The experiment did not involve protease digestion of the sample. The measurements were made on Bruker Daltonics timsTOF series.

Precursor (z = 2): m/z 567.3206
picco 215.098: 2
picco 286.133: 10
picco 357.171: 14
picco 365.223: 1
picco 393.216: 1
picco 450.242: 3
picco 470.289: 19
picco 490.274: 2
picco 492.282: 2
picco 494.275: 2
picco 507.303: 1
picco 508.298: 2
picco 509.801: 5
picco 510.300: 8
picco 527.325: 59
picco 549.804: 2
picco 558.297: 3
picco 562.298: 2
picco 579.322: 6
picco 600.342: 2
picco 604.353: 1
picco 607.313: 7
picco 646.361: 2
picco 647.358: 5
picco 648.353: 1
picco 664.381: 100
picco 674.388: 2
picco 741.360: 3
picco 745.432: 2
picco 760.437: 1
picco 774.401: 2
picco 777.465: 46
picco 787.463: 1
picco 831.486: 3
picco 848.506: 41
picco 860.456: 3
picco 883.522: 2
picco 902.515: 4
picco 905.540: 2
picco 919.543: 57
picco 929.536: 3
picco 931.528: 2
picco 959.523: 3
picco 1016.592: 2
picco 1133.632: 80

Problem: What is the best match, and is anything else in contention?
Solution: DVAALHGPVVR, probability 0.99

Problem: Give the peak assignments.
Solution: 527.33 y5 | 664.38 y6 | 777.47 y7 | 848.51 y8 | 919.54 y9 | 509.80 y10(2+) | 215.10 b2 | 286.13 b3 | 357.17 b4 | 607.31 b6 | 860.46 b9 | 959.52 b10 | 510.30 y5-NH3 | 647.36 y6-NH3 | 760.44 y7-NH3 | 831.49 y8-NH3 | 902.52 y9-NH3 | 579.32 a6 | 931.53 a10 | 1133.63 precursor | 393.22 int. AALH | 648.35 y6-NH3 M+1

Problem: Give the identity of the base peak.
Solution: Identity of m/z 664.381: y6 - the last 6 residues (HGPVVR), charge 1+.